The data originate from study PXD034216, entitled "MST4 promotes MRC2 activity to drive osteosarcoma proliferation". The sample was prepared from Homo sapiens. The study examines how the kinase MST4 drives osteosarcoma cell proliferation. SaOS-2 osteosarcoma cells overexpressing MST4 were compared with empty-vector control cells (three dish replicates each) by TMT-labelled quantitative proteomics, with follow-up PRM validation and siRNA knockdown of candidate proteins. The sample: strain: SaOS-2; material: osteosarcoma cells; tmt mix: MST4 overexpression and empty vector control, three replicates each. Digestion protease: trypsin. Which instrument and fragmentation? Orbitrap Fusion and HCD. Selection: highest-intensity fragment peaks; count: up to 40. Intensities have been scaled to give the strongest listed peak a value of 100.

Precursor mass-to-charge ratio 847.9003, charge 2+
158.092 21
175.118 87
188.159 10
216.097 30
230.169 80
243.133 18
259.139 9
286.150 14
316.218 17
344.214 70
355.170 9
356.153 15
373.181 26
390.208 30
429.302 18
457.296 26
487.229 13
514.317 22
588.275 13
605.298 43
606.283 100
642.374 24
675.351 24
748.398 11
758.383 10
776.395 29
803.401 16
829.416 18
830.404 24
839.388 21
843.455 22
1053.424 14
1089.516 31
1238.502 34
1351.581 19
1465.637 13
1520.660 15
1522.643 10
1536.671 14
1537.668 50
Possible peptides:
  [+229.1629]-NLGQSNMDSENTR (prob. 0.99)
Modifications: a TMT 6/10/11-plex tag on the N-terminus
Calculated mass: 1693.7893 Da
Share of listed intensity explained: 67%
Peak identities: 158.092 -> y1-NH3, 175.118 -> y1, 216.097 -> int. QS, 230.169 -> cleaved tag, 259.139 -> y2-NH3, 316.218 -> a1, 344.214 -> b1, 373.181 -> y3-NH3, 390.208 -> y3, 429.302 -> a2, 457.296 -> b2, 514.317 -> b3, 588.275 -> y5-H2O, 606.283 -> y5, 642.374 -> b4, 839.388 -> precursor-NH3++, 843.455 -> b6, 1053.424 -> y9, 1089.516 -> b8, 1238.502 -> y11, 1351.581 -> y12